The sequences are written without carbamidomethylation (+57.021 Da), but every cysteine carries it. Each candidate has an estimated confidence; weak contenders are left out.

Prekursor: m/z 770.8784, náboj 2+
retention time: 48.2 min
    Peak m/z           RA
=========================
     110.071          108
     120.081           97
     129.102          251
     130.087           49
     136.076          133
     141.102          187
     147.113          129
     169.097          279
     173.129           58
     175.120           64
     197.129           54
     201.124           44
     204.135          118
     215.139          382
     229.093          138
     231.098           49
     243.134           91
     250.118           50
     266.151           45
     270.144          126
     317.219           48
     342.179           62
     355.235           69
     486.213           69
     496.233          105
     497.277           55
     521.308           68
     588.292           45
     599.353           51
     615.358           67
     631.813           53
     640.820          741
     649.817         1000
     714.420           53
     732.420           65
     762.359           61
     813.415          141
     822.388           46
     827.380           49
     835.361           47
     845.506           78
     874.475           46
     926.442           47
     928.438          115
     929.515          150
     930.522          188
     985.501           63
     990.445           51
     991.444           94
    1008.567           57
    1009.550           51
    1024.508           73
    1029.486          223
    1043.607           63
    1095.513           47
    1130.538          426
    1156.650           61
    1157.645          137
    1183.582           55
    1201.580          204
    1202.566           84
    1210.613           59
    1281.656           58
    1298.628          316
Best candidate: EIPATTDYEGFLGK
Posterior probability: 0.99
Other possibilities: none
Modified residues: none; Explained intensity: 55%; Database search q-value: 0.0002; Observed mass: 1539.742 Da; Order not fixed by the main ion series: E1-I2, Y8-E9, G10-F11
Peak assignments:
  120.081 immonium F
  129.102 y1-H2O+
  130.087 y1-NH3+
  136.076 immonium Y
  141.102 int. PA-CO
  147.113 y1+
  169.097 int. PA
  204.135 y2+
  215.139 a2+
  243.134 b2+
  270.144 int. PAT
  317.219 y3+
  521.308 y5+
  649.817 y12++
  762.359 parent-NH3++
  813.415 y7+
  928.438 y8+
  1029.486 y9+
  1130.538 y10+
  1201.580 y11+
  1298.628 y12+

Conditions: This one is from Scophthalmus maximus. Recorded for this sample: material: liver lipid droplets; time: 48 hours post-injection; treatment: PBS injection (control). Proteins were proteolysed with trypsin. How were the spectra acquired? On Q Exactive HF, using HCD.